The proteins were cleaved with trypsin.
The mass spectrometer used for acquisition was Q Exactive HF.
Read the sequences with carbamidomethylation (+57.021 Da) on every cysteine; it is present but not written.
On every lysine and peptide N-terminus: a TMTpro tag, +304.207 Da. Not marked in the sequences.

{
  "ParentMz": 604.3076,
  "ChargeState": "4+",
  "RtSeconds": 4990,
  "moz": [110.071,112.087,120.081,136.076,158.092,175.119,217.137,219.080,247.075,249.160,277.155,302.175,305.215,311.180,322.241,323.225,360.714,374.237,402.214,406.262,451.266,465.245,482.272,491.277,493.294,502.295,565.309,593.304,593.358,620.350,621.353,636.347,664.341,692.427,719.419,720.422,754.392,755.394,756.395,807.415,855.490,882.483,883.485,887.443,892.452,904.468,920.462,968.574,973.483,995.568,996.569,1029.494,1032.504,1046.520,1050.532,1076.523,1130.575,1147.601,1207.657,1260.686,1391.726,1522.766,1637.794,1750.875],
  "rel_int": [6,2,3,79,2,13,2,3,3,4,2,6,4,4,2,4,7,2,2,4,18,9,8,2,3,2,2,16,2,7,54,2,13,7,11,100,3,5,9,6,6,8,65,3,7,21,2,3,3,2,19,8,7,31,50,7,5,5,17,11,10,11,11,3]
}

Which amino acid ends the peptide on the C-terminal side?
Arginine [R].

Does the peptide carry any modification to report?
None to report.

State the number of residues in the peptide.
Peptide length = 18 residues.

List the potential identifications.
1) CQALDMMISRPPGFSPFR 0.99

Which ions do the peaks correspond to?
112.09: immonium R-NH3
120.08: immonium F
158.09: y1-NH3
175.12: y1
305.22: intact tag
402.21: y3-NH3
465.25: b1
565.31: a2
593.30: b2
636.35: a3
664.34: b3
807.42: y7
887.44: y8-NH3
892.45: b5
904.47: y8
1130.58: y10-NH3
1147.60: y10
1260.69: y11
1391.73: y12
1522.77: y13
1637.79: y14
1750.88: y15

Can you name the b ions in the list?
b1, b2, b3 and b5.

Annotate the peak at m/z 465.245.
The peak at m/z 465.245 is b1: the first residue (C), charge 1+.

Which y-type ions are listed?
y1, y7, y8, y10, y11, y12, y13, y14 and y15.

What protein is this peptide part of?
T-kininogen 1 (Map1, P01048), residues 369 to 386; it is shared, with other genes numbering 3.